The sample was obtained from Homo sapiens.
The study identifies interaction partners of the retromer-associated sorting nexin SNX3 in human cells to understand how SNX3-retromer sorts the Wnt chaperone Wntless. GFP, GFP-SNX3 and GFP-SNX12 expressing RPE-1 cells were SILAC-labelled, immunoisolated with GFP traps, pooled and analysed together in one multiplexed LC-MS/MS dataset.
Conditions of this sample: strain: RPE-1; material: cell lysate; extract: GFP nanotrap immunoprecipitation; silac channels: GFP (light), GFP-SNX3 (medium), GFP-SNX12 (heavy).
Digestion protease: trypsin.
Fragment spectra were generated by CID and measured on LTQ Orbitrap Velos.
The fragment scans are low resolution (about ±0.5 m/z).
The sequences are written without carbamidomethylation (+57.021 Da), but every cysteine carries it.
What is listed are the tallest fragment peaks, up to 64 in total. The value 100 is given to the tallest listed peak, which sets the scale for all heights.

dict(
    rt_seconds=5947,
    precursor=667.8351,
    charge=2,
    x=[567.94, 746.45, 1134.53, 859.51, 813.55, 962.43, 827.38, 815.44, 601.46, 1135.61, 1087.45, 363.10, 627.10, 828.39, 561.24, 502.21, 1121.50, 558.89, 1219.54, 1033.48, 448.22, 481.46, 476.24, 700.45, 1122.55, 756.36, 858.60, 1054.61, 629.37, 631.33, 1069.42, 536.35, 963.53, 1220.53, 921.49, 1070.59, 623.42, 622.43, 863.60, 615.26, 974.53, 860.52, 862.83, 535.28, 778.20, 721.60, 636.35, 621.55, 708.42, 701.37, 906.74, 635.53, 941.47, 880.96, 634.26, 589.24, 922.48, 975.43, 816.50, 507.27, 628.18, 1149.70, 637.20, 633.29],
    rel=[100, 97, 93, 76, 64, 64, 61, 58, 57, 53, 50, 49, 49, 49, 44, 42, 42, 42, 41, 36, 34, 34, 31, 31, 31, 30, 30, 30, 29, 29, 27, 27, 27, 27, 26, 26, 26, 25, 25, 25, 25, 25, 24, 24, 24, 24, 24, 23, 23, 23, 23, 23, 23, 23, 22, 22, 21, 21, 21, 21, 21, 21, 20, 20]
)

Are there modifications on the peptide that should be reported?
Yes - a SILAC label on K10.

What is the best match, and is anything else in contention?
1) CSDIISYTFK[Label:2H(4)]P [firm]

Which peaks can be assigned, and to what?
746.45 y6; 859.51 y7 +I; 363.10 b3 +CSD; 476.24 b4 +I; 589.24 b5 +I; 1219.54 b10; 1069.42 b9-H2O; 1087.45 y9 or b9; 860.52 y7 13C; 1220.53 b10 13C

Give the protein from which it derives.
Gem-associated protein 7 (GEMIN7, Q9H840), residues 121 to 131.

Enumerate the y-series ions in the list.
y6 and y7.